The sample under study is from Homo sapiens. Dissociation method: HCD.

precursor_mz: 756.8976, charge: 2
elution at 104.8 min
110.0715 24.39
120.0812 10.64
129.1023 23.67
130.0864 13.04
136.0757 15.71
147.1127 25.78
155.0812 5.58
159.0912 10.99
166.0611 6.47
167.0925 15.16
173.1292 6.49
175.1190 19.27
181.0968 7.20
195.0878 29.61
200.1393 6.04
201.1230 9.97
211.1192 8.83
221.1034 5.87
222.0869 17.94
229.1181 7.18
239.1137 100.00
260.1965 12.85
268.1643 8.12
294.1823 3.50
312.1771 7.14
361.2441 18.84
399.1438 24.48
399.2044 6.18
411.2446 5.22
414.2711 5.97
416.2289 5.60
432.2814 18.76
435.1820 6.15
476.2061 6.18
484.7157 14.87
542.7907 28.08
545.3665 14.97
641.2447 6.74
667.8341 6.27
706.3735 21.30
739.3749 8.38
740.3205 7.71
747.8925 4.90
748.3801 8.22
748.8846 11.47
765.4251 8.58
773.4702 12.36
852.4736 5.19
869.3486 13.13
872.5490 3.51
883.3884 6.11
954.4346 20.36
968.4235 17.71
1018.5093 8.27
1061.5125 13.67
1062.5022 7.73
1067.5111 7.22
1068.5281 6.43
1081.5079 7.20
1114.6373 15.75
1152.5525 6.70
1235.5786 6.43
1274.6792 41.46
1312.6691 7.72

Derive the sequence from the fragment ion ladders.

Precursor neutral mass is 1511.781 Da (m/z 756.8976, charge state 2+).

The y ions, taken from the C-terminus, build up from water plus a proton (19.018):
y1 147.1127: +128.0949 = K
y2 260.1965: +113.0838 = L/I
y3 361.2441: +101.0476 = T
y4 432.2814: +71.0373 = A
y5 545.3665: +113.0851 = L/I
y7 773.4702: +228.1037 = a gap that could be D + L/I, or E + V, or M + P, or N + N
y8 872.5490: +99.0788 = V
y10 1114.6373: +242.0883 = a gap that could be N + Q
y11 1274.6792: +160.0419 = C(+57.02)
The last y ion falls 238.11 short of MH+, which corresponds to a gap that could be H + T

From the N-terminus, the b series, with one proton (1.007) as its origin:
b2 239.1137: +238.1064 = a gap that could be H + T
b3 399.1438: +160.0301 = C(+57.02)
b5 641.2447: +242.1009 = a gap that could be N + Q
b6 740.3205: +99.0758 = V
b7 869.3486: +129.0281 = E
b8 968.4235: +99.0749 = V
b9 1081.5079: +113.0844 = L/I
b10 1152.5525: +71.0446 = A
Gap from the last b ion to MH+ - H2O: 342.22 = a stretch of undetermined residues

These singly charged ions give only part of the sequence: <gap 238.1064>C(+57.02)<gap 242.1009>VEVLATLK. I and L are not distinguished.

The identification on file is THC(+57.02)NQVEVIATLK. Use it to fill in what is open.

Gap 238.1064 -> TH (238.107)
Gap 242.1009 -> NQ (242.102)
Calculated mass 1511.777 Da; observed 1511.781 Da.

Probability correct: 0.99
Peak labels: b2 (239.1137) | y11 (1274.6792) | y1 (147.1127) | b3 (399.1438) | imm(H) (110.0715) | y1-H2O (129.1023) | y12++ (706.3735) | y3 (361.2441) | y4 (432.2814) | b8 (968.4235) | y10 (1114.6373) | y5 (545.3665) | b8++ (484.7157) | b7 (869.3486) | y1-NH3 (130.0864) | y2 (260.1965) | y7 (773.4702) | prec-NH3++ isotope (748.8846) | int(VE-CO) (201.1230) | a2 (211.1192) | prec-NH3++ (748.3801) | b6 (740.3205) | b9 (1081.5079) | int(VE) (229.1181) | b5 (641.2447) | b10 (1152.5525) | b11-H2O (1235.5786) | b8-NH3++ (476.2061) | b7++ (435.1820) | y4-H2O (414.2711) | b2-H2O (221.1034) | prec-H2O++ (747.8925) | y8 (872.5490)